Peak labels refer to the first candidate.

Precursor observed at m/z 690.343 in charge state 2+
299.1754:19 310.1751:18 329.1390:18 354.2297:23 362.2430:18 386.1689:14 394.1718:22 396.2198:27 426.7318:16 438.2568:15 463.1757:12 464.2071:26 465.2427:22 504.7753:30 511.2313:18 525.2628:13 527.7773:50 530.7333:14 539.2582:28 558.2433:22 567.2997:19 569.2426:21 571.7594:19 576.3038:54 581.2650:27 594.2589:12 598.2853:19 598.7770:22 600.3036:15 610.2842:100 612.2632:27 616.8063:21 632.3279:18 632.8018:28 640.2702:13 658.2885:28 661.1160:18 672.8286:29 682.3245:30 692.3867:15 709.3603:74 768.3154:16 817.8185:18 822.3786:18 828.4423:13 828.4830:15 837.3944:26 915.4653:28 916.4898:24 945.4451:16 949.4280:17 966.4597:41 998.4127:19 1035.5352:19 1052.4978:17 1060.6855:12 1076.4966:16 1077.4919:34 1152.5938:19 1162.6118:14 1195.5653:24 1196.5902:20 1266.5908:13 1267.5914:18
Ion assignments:
310.1751: y2+ +YK
610.2842: y5+ +NDA
709.3603: y6+ +V
837.3944: y7+ +Q
966.4597: y8+ +E
1195.5653: y10+ +TQ
598.2853: y10++
1266.5908: y11+ +A
949.4280: y8-NH3+
1076.4966: y9-H2O+
1077.4919: y9-NH3+
396.2198: b4-H2O+
525.2628: b5-H2O+
1052.4978: b10-H2O+
386.1689: int QEQ
1267.5914: y11+ isotope
Peptide call: LATQEQVNDAYK
P(correct): 0.99
Not ruled out: nothing close
Modifications: none; Molecular formula: C59H94N16O22; Calculated mass: 1378.6729 Da; Bond coverage: 7 of 11; Stretches of unproven order: T3-Q4, N8-A10, Y11-K12

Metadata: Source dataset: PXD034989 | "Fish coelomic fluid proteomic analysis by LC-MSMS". Protease: trypsin. The data come from timsTOF Pro.